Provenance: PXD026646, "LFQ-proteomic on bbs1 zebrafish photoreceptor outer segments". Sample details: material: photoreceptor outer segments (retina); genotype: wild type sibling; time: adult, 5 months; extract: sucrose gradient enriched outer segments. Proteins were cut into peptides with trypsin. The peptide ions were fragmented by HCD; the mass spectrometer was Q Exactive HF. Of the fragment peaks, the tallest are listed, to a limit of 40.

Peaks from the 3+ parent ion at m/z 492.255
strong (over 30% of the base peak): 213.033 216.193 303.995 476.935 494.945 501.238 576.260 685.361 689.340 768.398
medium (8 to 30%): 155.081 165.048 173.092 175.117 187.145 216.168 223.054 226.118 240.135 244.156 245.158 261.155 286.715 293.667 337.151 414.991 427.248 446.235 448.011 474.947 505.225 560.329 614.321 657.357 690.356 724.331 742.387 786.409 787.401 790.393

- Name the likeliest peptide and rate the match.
  TGRGEIATLADENK
Reliability: 99%

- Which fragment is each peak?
  y5 576.260
b7 685.361
b8-H2O 768.398
y6 689.340
b5 501.238
y4 505.225
b8 786.409
b6 614.321
y7 790.393
y2 261.155

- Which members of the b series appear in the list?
  b5, b6, b7 and b8.

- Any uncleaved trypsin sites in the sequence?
  1 missed, following R3.